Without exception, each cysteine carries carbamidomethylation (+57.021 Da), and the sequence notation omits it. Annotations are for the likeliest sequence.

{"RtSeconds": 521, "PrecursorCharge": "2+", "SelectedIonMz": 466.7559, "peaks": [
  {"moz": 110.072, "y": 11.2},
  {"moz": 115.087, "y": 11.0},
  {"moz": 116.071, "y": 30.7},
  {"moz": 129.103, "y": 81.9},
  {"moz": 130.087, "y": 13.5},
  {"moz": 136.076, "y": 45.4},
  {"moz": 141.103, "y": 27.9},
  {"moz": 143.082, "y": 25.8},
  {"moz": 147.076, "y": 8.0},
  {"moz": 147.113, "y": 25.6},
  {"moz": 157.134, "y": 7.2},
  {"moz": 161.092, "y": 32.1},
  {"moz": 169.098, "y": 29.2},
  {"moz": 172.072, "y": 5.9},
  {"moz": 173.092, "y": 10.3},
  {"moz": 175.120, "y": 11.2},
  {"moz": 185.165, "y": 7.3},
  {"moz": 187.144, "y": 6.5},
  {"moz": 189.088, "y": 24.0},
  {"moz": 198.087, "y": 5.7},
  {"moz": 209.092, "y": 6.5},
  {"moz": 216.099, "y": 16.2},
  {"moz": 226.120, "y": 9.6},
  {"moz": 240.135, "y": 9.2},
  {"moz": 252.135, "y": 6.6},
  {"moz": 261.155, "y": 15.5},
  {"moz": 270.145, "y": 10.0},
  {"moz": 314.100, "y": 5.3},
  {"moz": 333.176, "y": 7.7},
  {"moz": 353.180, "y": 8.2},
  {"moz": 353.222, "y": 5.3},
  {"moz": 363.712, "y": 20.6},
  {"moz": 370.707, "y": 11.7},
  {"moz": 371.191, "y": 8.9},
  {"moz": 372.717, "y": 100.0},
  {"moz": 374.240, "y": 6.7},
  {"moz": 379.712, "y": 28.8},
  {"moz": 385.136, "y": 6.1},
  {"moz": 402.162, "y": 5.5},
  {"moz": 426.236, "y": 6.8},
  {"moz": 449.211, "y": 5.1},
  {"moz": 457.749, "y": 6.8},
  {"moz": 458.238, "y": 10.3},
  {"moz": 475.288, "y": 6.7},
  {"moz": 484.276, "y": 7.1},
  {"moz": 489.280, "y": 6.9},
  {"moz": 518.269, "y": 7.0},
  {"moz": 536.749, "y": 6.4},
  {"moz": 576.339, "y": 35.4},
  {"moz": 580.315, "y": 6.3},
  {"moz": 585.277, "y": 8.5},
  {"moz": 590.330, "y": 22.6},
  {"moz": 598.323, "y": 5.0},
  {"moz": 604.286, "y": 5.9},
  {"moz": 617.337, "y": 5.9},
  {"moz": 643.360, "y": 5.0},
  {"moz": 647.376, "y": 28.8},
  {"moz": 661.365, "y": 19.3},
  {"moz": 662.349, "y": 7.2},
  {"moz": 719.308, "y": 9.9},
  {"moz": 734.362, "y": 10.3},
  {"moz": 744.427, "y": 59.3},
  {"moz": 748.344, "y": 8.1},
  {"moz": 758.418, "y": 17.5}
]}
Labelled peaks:
147.11,y1 +K
261.16,y2 +N
374.24,y3 +I
475.29,y4 +T
576.34,y5 +T
647.38,y6 +A
744.43,y7 +P
372.72,y7++
189.09,b2 +ST
129.10,y1-H2O
130.09,y1-NH3
363.71,y7-H2O++
161.09,a2
457.75,p-H2O++
252.14,TPA-H2O internal
270.15,TPA internal
371.19,TPAT internal
484.28,PATTI internal
598.32,PATTIN internal
Possible identities:
1. STPATTINK 99%
PTMs: none
Molecular formula: C39H69N11O15
Matched intensity: 48%
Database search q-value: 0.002
Observed mass: 931.497 Da

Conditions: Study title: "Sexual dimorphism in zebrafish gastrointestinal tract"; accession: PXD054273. Species sampled: Danio rerio. Sample conditions: material: gastrointestinal tract. Protease: trypsin. Data were collected with HCD fragmentation on Q Exactive HF.